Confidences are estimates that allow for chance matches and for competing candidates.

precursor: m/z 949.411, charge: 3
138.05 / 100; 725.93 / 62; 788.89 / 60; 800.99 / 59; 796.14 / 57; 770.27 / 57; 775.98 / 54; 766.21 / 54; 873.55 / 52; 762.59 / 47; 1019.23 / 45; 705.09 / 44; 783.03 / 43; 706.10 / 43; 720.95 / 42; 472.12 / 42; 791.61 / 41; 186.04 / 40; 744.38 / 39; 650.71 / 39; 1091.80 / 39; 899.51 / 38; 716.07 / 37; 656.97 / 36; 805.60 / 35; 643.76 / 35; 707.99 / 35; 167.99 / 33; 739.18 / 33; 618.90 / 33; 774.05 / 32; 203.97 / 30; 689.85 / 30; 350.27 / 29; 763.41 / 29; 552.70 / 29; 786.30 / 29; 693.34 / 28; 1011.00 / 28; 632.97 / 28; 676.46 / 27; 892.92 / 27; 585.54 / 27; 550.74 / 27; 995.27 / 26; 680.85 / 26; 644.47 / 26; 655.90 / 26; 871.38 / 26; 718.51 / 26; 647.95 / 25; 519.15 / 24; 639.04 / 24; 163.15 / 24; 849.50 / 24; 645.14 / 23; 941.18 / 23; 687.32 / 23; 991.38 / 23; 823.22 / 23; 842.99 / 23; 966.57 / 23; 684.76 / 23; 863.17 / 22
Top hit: unassigned
Observed mass: 2845.211 Da

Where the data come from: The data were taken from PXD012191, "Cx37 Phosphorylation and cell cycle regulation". The origin of the sample is Mus musculus. The instrument used was Orbitrap Fusion Lumos. Expect fragment mass errors of up to 0.5 m/z.